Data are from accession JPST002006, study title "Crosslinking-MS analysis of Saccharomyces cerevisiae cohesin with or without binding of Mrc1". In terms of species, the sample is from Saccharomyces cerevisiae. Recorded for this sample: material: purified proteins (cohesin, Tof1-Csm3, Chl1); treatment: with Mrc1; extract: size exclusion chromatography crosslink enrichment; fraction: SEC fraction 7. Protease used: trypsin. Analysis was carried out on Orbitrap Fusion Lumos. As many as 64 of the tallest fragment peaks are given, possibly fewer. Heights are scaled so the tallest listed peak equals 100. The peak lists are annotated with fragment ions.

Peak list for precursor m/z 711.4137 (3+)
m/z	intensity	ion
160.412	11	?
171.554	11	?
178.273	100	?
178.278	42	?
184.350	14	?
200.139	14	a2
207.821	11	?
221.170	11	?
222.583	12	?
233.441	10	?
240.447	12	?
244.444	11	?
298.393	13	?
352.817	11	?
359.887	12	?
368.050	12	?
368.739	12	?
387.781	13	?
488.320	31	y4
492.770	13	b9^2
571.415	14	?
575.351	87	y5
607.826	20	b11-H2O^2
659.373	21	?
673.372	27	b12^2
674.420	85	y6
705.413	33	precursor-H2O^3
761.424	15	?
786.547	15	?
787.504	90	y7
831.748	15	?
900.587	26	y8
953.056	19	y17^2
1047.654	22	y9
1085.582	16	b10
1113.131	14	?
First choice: QVSEALKEVTFILVSSLLR
ID confidence: 90%
Precursor error: -2.8 ppm; Share of listed intensity explained: 54%; Bond coverage: 8 of 18; Protein: Topoisomerase 1-associated factor 1 (TOF1, P53840); Location: 500-518